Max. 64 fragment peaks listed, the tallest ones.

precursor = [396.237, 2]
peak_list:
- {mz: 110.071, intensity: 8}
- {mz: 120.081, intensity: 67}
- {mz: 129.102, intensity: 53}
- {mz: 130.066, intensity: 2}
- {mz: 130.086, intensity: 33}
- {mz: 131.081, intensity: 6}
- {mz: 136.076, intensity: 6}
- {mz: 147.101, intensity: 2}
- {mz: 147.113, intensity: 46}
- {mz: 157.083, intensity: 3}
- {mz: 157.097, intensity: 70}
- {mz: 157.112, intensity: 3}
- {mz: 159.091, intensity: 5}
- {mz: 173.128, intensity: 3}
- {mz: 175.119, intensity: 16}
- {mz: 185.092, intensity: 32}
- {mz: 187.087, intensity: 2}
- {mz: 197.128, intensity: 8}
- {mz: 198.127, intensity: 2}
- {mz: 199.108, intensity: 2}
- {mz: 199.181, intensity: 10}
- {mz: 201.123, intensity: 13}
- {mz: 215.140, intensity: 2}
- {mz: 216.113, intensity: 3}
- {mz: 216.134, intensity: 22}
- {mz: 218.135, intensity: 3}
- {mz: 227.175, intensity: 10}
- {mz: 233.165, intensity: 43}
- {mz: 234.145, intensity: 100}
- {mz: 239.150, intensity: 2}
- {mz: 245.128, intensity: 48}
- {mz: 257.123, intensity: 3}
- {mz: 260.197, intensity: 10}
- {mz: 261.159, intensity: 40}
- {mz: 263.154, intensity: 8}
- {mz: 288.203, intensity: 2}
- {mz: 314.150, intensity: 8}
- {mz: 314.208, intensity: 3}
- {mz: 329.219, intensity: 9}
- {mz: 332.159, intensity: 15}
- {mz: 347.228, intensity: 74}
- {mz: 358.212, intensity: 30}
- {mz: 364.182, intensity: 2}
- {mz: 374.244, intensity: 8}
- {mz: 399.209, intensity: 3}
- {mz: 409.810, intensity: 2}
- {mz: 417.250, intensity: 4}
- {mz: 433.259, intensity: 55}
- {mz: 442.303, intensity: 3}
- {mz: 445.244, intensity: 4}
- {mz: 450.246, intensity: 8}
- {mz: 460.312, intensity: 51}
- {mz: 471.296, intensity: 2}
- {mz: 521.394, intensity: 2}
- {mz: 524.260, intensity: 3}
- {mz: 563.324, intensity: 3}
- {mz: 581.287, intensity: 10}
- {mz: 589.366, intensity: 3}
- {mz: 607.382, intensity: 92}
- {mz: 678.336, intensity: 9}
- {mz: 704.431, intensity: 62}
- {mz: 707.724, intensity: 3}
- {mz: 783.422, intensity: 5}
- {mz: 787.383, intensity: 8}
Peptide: SPFILSK, probability 0.99
Modified residues: none; Elemental formula: C38H62N8O10; Theoretical neutral mass: 790.4589 Da; Share of listed intensity explained: 82%; Bond coverage: 6 of 6; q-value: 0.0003; Protein: Farnesol dehydrogenase (724721, A0A7M7G1U9); Residues: 246-252; Organism: Apis mellifera; Stretches of unproven order: none
Fragment annotation:
120.081 → immonium F
129.102 → y1-H2O
130.086 → y1-NH3
147.113 → y1
157.097 → a2
173.128 → LS-CO internal
185.092 → b2
199.181 → IL-CO internal
201.123 → LS internal
216.134 → y2-H2O
227.175 → IL internal
233.165 → FI-CO internal
234.145 → y2
245.128 → PF internal
261.159 → FI internal
314.150 → b3-H2O
314.208 → ILS internal
329.219 → y3-H2O
332.159 → b3
347.228 → y3
358.212 → PFI internal
374.244 → FIL internal
417.250 → a4
442.303 → y4-H2O
445.244 → b4
460.312 → y4
471.296 → PFIL internal
589.366 → y5-H2O
607.382 → y5
704.431 → y6

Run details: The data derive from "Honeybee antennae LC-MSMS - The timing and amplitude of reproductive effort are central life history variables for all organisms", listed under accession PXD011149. The specimen is from Apis mellifera. The protein sample was treated with trypsin for digestion. Note that the instrument was Q Exactive.